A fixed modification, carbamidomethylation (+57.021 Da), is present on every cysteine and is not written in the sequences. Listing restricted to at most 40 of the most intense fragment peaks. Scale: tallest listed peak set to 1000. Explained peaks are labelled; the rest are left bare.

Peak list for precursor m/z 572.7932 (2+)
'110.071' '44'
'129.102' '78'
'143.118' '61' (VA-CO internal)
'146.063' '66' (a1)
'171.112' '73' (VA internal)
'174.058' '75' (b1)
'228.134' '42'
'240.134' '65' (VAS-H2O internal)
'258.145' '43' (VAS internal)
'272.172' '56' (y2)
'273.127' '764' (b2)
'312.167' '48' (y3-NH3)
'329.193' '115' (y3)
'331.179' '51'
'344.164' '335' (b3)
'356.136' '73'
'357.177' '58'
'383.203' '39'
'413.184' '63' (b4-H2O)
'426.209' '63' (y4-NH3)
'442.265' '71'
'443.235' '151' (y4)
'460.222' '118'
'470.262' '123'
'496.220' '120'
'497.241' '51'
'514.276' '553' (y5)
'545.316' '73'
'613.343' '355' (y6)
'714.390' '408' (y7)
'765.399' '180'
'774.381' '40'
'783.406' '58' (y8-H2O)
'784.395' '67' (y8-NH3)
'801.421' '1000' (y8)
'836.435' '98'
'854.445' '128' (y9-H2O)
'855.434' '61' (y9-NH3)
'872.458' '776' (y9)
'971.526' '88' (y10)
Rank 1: (+42.01)-MVASTVANGPR, 0.99
Modifications: acetylation on the N-terminus | Calculated monoisotopic mass: 1143.5706 Da | Error: +1.1 ppm | Matched intensity: 81% | Bonds covered: 9 of 10 | Protein: Transmembrane protein 266 (TMEM266, Q2M3C6) | Location: 177-187 | Organism: Homo sapiens | Order taken from the database: P10-R11

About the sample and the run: The biological material was derived from Homo sapiens. The spectra were recorded with HCD fragmentation.